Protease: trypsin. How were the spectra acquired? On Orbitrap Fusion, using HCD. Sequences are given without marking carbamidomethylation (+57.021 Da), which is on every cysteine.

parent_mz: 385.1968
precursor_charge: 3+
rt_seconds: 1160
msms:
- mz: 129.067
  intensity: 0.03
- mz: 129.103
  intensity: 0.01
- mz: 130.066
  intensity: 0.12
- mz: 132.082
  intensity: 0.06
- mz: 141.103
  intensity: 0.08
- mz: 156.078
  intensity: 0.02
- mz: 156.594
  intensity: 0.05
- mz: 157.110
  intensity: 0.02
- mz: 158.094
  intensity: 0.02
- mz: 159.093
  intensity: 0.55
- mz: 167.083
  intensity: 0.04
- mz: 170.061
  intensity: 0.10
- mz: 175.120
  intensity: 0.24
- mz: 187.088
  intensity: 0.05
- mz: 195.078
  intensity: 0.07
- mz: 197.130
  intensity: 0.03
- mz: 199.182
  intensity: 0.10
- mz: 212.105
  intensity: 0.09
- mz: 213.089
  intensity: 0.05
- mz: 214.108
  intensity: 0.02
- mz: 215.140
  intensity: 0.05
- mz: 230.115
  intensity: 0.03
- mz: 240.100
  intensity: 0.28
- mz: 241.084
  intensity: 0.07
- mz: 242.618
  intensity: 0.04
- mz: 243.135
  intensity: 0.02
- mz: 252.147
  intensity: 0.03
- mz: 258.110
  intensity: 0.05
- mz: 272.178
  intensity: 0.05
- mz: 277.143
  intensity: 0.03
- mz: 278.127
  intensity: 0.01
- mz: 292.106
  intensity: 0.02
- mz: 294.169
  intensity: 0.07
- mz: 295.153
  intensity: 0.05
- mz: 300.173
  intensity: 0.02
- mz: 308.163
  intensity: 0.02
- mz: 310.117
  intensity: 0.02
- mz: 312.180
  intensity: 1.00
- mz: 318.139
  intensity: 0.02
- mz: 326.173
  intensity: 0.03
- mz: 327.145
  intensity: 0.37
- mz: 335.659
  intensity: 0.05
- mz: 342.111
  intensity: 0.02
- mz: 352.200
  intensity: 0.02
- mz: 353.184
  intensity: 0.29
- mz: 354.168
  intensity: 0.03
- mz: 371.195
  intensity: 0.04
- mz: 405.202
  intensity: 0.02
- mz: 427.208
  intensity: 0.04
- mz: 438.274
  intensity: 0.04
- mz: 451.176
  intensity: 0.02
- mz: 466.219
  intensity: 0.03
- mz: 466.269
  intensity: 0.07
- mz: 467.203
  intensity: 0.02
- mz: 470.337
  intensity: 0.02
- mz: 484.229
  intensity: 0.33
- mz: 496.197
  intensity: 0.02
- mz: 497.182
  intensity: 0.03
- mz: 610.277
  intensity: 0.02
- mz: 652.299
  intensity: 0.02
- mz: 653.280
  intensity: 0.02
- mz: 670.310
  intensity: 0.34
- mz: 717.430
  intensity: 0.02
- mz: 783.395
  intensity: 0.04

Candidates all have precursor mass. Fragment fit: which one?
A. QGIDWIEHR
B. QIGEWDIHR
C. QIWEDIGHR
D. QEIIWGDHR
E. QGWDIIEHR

D = QEIIWGDHR.

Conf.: 99%
Fragment assignments:
y2++: 156.594
y1-H2O: 157.110
y1-NH3: 158.094
Imm-W: 159.093
y1: 175.120
y3++: 214.108
int EI-CO: 215.140
a2: 230.115
b2-H2O: 240.100
b2-NH3: 241.084
y4++: 242.618
int EI: 243.135
b2: 258.110
int IW-CO: 272.178
y2-H2O: 294.169
y2-NH3: 295.153
int IW: 300.173
int GDH: 310.117
y2: 312.180
y5-NH3++: 327.145
y5++: 335.659
b3-H2O: 353.184
b3-NH3: 354.168
b3: 371.195
y3: 427.208
y4-H2O: 466.219
b4-H2O: 466.269
y4-NH3: 467.203
y4: 484.229
int WGDH: 496.197
y5-H2O: 652.299
y5-NH3: 653.280
y5: 670.310
y6: 783.395